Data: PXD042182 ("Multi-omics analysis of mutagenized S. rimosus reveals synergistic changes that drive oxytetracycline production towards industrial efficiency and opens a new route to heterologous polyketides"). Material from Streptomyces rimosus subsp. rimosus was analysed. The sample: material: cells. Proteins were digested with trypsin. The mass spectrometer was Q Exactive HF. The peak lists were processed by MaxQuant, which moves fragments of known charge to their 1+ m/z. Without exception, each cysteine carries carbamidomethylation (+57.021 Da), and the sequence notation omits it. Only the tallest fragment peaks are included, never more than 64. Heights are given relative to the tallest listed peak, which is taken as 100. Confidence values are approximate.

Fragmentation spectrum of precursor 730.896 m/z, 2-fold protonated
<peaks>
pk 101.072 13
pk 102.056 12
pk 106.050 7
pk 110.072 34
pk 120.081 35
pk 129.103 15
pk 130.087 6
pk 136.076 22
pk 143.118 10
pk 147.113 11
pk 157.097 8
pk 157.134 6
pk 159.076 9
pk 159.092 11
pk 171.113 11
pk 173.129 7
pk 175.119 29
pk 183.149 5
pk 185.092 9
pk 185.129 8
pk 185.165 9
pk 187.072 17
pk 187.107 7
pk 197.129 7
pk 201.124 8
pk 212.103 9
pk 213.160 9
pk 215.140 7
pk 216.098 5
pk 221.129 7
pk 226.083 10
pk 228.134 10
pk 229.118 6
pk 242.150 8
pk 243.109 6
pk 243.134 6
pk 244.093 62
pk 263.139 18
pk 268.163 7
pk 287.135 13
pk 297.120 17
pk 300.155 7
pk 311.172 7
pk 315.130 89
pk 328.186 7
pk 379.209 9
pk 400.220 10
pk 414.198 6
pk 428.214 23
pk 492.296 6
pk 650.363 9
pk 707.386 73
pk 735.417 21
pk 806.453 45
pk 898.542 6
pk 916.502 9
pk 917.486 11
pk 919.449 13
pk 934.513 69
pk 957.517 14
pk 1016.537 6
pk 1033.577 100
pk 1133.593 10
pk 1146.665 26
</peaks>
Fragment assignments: 1033.577 -> y10, 315.130 -> b4, 707.386 -> y7, 934.513 -> y9, 244.093 -> b3, 806.453 -> y8, 120.081 -> Imm-F, 175.119 -> y1, 1146.665 -> y11, 428.214 -> b5, 297.120 -> b4-H2O, 187.072 -> b2, 129.103 -> internal-VG-CO, 101.072 -> Imm-Q, 287.135 -> a4, 917.486 -> y9-NH3, 171.113 -> internal-LG, 226.083 -> b3-H2O, 228.134 -> internal-VQ, 400.220 -> a5, 143.118 -> internal-LG-CO, 185.165 -> internal-IV-CO, 379.209 -> y3, 650.363 -> y6, 213.160 -> internal-IV, 916.502 -> y9-H2O, 159.076 -> a2, 242.150 -> internal-GAI, 157.097 -> internal-VG, 185.129 -> internal-AI, 157.134 -> internal-AI-CO, 492.296 -> y4, 216.098 -> a3
Putative peptide: DAGAIVQVGSALGFR
Estimated confidence: very strong, 99%
Chemical formula: C64H105N19O20
Share of listed intensity explained: 72%
Backbone bonds with an ion: 11 of 14
Protein match: Fatty acyl-CoA reductase (acr3, A0ABY3ZE03)
Measured neutral mass: 1459.777 Da